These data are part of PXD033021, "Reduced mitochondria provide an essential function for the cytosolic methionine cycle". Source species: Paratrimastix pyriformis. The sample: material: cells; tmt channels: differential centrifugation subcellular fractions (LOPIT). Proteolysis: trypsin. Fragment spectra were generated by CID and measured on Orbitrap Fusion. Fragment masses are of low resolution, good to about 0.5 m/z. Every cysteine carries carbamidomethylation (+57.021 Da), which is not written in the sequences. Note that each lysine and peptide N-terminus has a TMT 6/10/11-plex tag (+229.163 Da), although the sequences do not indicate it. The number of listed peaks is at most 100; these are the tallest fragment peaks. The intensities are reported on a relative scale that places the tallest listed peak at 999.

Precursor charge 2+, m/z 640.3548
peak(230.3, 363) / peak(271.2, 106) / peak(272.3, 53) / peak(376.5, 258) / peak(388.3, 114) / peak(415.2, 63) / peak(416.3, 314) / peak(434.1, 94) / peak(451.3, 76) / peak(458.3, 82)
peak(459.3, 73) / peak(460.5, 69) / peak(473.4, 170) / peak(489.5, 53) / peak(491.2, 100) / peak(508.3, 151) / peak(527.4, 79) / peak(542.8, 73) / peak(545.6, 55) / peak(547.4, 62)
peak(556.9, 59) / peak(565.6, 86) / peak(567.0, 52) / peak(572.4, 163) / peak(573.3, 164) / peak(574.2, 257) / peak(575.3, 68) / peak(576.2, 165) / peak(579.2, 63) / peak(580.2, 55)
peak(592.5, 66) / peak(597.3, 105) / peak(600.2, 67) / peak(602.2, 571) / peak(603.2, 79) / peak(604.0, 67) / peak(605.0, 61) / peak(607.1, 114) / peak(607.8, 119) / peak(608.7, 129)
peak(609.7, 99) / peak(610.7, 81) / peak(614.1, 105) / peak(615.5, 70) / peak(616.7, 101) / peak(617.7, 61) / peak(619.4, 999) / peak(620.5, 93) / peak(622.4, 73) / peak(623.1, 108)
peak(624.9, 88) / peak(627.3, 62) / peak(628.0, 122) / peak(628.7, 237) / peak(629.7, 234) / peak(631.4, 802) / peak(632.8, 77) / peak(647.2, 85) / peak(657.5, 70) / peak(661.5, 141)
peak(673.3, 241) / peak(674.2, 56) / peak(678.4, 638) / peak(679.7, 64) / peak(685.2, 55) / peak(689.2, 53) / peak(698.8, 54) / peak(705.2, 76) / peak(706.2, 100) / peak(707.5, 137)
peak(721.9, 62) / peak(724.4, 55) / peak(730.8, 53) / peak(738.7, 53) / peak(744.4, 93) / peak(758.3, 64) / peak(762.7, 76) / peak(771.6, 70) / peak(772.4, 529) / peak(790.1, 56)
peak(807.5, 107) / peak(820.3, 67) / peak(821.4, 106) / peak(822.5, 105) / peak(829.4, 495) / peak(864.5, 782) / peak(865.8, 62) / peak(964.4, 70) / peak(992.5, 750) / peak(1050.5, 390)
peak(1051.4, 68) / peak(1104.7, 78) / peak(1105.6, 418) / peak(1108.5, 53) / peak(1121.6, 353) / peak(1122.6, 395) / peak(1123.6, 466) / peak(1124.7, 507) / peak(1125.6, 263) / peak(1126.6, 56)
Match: WGEAVGYLR
Confidence: confident
Backbone bonds with an ion: 8 of 8
Source protein: BRO1-like domain (PAPYR_250, A0ABQ8UWQ6)
Position in protein: 252-260
Species: Paratrimastix pyriformis
Neutral mass: 1278.695 Da
Residues the ladder does not order: none
What each peak is:
- y2-NH3, 271.2
- a1, 388.3
- b1, 416.3
- y3, 451.3
- b2, 473.4
- y4, 508.3
- b3, 602.2
- b3 iso1, 603.2
- precursor-H2O++, 631.4
- b4, 673.3
- b4 iso1, 674.2
- y6, 678.4
- b5, 772.4
- y7, 807.5
- b6, 829.4
- y8, 864.5
- b7, 992.5
- b8, 1105.6